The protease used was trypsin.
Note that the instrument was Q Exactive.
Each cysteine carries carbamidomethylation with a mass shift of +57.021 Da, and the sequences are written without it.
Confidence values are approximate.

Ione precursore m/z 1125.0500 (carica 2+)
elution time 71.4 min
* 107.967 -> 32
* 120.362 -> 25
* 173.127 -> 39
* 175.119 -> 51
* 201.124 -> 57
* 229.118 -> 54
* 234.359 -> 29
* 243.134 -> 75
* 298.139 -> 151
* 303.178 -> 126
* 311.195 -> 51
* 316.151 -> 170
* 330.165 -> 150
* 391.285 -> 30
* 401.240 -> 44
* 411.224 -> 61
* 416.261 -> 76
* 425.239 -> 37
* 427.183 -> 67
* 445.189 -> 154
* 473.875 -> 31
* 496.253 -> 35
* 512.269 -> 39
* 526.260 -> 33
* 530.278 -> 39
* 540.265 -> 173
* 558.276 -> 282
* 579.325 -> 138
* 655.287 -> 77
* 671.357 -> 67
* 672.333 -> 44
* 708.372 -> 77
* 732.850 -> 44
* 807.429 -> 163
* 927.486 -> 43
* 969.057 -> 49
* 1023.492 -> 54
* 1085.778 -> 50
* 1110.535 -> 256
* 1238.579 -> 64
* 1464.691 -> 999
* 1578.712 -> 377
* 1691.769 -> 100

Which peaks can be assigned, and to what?
175.119: y1 +R; 303.178: y2 +Q; 416.261: y3 +L; 579.325: y4 +Y; 708.372: y5 +E; 807.429: y6 +V; 1023.492: y8 +TD; 1110.535: y9 +S; 1238.579: y10 +Q; 1464.691: y12 +PE; 732.850: y12²⁺; 1578.712: y13 +N; 229.118: b2 +LD; 316.151: b3 +S; 558.276: b5 +LE; 671.357: b6 +I; 298.139: b3-H2O; 411.224: b4-H2O; 540.265: b5-H2O; 201.124: a2; 530.278: a5; 243.134: LE internal; 330.165: SLE internal; 445.189: DSLE internal

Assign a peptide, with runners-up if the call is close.
LDSLEINPEQSTDVEYLQR (confidence 99%)

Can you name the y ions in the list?
y1, y2, y3, y4, y5, y6, y8, y9, y10, y12 and y13.